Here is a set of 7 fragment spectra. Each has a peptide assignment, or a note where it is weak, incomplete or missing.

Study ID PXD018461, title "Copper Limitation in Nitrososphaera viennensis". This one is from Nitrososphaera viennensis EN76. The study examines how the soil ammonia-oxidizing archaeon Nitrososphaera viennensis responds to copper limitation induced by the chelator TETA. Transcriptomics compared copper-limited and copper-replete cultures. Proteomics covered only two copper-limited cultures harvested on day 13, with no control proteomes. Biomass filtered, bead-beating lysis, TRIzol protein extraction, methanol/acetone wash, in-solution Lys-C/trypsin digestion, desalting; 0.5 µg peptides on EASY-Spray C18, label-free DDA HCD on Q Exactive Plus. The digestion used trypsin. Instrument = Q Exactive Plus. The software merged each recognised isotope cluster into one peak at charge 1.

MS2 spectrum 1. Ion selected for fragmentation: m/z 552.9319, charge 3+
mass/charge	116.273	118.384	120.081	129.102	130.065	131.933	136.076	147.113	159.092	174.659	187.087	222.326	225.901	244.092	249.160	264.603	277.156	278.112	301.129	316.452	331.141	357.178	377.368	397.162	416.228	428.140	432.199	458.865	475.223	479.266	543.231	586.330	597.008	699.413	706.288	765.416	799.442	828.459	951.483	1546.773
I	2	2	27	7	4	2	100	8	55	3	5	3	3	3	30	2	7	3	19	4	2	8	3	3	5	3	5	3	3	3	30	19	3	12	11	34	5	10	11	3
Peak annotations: {"129.102": "y(1)-H2O", "136.076": "imm(Y)", "147.113": "y(1)", "159.092": "imm(W)", "244.092": "internal-NE", "278.112": "internal-YN", "301.129": "b(2)", "357.178": "internal-NEL", "397.162": "b(3)-H2O", "543.231": "b(4)", "706.288": "b(5)", "765.416": "y(6)", "951.483": "y(7)"}
Proposed peptide: HYNQYWYNELVK
Confidence in the match: fairly high, 90%
Source protein: Uncharacterized protein (NVIE_013660, A0A060HJZ5); Stretches of unproven order: H1-Y2, N3-Q4, Y7-V11

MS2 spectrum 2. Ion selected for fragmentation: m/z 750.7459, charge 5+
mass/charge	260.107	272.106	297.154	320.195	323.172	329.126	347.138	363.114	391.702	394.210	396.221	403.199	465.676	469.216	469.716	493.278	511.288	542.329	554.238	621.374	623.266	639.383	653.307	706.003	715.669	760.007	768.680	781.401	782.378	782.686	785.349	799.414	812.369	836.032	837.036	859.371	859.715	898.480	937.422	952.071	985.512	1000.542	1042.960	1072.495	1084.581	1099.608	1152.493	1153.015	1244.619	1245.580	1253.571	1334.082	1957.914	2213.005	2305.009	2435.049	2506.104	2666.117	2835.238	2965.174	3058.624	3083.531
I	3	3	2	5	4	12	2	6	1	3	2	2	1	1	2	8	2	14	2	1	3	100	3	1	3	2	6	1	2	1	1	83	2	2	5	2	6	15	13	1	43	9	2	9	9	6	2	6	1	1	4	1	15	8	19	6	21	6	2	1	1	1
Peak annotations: {"260.107": "internal-C[Carbamidomethyl]V", "297.154": "internal-PQA", "320.195": "y(6) 2+", "323.172": "internal-PPQ", "329.126": "internal-C[Carbamidomethyl]VS-H2O", "347.138": "internal-C[Carbamidomethyl]VS", "363.114": "internal-C[Carbamidomethyl]MA", "391.702": "y(7)-NH3 2+", "394.210": "internal-PPQA", "396.221": "internal-PQAV", "469.216": "b(8) 2+", "469.716": "b(8) 2+ iso1", "493.278": "internal-PPQAV", "542.329": "y(5)", "623.266": "b(5)", "639.383": "y(6)", "653.307": "b(16) 3+", "768.680": "b(18) 3+", "782.378": "y(7)-NH3", "799.414": "y(7)", "836.032": "b(20) 3+", "898.480": "y(8)", "937.422": "b(8)", "985.512": "y(9)", "1072.495": "b(17) 2+", "1084.581": "y(10)", "1244.619": "y(11)", "1957.914": "b(16)", "2435.049": "b(19)", "2506.104": "b(20)", "2666.117": "b(21)"}
Proposed peptide: KDYTDKADPIREHDC[Carbamidomethyl]IWC[Carbamidomethyl]MAC[Carbamidomethyl]VSVC[Carbamidomethyl]PPQAVK
Confidence in the match: fairly high, 90%
Source protein: Putative 4Fe-4S ferredoxin iron-sulfur binding domain protein (NVIE_023810, A0A060HU55); Stretches of unproven order: K1-D5, K6-D8, P9-I16, P27-K31

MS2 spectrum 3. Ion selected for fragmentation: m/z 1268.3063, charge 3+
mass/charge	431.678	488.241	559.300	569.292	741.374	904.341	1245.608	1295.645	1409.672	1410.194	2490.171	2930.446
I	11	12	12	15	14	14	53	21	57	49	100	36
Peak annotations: {"488.241": "b(5)", "569.292": "b(6)-H2O", "741.374": "b(8)-H2O", "1245.608": "y(21) 2+", "1409.672": "y(24) 2+", "2490.171": "y(21)"}
Proposed peptide: STGELVATLITQVPSDVYC[Carbamidomethyl]SNALYRFPTLAMQEK
Confidence in the match: low, 60%

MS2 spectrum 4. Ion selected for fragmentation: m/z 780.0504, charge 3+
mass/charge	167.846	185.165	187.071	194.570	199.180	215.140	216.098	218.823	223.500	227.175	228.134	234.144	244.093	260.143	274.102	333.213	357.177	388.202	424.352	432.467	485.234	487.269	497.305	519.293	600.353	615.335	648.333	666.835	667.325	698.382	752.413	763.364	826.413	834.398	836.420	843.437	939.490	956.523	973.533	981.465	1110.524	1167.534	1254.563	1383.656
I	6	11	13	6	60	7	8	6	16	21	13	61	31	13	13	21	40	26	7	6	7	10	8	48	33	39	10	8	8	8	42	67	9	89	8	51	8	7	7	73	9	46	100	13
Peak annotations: {"187.071": "internal-GE", "216.098": "internal-QS", "228.134": "internal-QV", "234.144": "y(2)", "244.093": "internal-NE", "260.143": "b(2)", "274.102": "internal-SGE", "333.213": "y(3)", "357.177": "internal-LNE", "388.202": "b(3)", "485.234": "internal-NEIQ", "487.269": "b(4)", "519.293": "y(4)", "600.353": "b(5)", "648.333": "y(5)", "763.364": "y(6)", "826.413": "b(7)-NH3", "834.398": "y(7)", "843.437": "b(7)", "939.490": "b(8)-NH3", "956.523": "b(8)", "981.465": "y(8)", "1110.524": "y(9)", "1167.534": "y(10)", "1254.563": "y(11)"}
Proposed peptide: MKQVLNEIQSGEFADEWVSK
Confidence in the match: high, 99%
Source protein: Ketol-acid reductoisomerase (NADP(+)) (ilvC, A0A060HPS6); Stretches of unproven order: M1-K2, N6-E7, S19-K20

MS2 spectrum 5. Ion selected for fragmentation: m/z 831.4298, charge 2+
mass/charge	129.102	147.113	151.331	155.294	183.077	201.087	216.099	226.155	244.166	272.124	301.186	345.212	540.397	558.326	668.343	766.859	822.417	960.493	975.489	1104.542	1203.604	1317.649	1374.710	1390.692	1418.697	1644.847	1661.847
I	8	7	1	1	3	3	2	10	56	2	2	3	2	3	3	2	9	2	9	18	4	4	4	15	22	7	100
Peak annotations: {"129.102": "y(1)-H2O", "147.113": "y(1)", "216.099": "internal-NT", "226.155": "y(2)-H2O", "244.166": "y(2)", "345.212": "y(3)", "558.326": "y(5)", "822.417": "parent-H2O 2+", "975.489": "b(9)", "1104.542": "b(10)", "1203.604": "b(11)", "1317.649": "b(12)", "1390.692": "a(13)", "1418.697": "b(13)", "1661.847": "parent"}
Proposed peptide: DTLRGEGFVEVNTPK
Confidence in the match: fairly high, 90%
Source protein: Aspartate--tRNA(Asp) ligase (aspS1, A0A060HLS2); Stretches of unproven order: D1-V9

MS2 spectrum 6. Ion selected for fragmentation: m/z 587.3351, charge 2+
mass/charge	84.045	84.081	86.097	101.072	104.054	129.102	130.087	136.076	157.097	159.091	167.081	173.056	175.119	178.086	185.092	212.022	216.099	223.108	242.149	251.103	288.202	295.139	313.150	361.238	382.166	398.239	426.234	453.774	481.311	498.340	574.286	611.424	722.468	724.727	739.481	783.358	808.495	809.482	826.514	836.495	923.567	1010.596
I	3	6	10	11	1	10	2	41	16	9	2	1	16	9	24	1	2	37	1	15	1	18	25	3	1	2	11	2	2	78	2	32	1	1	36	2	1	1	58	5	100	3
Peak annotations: {"84.045": "imm(Q-NH3)", "86.097": "imm(L/I)", "101.072": "imm(Q)", "136.076": "imm(Y)", "157.097": "internal-SP-CO", "167.081": "internal-SP-H2O", "175.119": "y(1)", "185.092": "internal-SP", "216.099": "internal-SQ", "223.108": "a(2)", "242.149": "internal-QL", "251.103": "b(2)", "288.202": "y(2)", "295.139": "internal-PSQ-H2O", "313.150": "internal-PSQ", "426.234": "internal-PSQL", "453.774": "y(8)-NH3 2+", "481.311": "y(4)-NH3", "498.340": "y(4)", "611.424": "y(5)", "739.481": "y(6)", "809.482": "y(7)-NH3", "826.514": "y(7)", "923.567": "y(8)", "1010.596": "y(9)"}
Proposed peptide: YSPSQLPLIR
Confidence in the match: high, 99%
Source protein: Uncharacterized protein (NVIE_021440, A0A060HSI9); Stretches of unproven order: P7-L8

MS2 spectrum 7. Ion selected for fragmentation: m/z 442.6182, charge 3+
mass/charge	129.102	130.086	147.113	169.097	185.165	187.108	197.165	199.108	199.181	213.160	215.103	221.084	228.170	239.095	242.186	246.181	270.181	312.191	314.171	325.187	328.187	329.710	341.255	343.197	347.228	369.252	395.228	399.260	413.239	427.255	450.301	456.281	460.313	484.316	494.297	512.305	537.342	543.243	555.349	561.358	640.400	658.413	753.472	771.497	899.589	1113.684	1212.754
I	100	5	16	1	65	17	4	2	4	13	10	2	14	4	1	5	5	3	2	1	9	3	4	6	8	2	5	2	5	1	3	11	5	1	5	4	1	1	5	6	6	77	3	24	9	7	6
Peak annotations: {"129.102": "y(1)-H2O", "130.086": "y(1)-NH3", "147.113": "y(1)", "185.165": "a(2)", "187.108": "internal-VD-CO", "199.108": "internal-PT", "213.160": "b(2)", "215.103": "internal-VD", "228.170": "y(2)-H2O", "242.186": "internal-KI", "246.181": "y(2)", "312.191": "internal-IPT", "314.171": "internal-VDV", "328.187": "b(3)", "329.710": "y(6) 2+", "341.255": "internal-VKI", "343.197": "internal-DVK", "347.228": "y(3)", "399.260": "a(4)", "413.239": "internal-PTLT", "427.255": "b(4)", "450.301": "y(8) 2+", "456.281": "internal-DVKI", "460.313": "y(4)", "512.305": "internal-PTLTV", "537.342": "b(5)-H2O", "555.349": "b(5)", "561.358": "y(5)", "640.400": "y(6)-H2O", "658.413": "y(6)", "771.497": "y(7)", "899.589": "y(8)", "1113.684": "y(10)", "1212.754": "y(11)"}
Proposed peptide: IVDVKIPTLTVK
Confidence in the match: high, 99%
Source protein: A-type ATP synthase subunit D (atpD, A0A060HTX6); Stretches of unproven order: none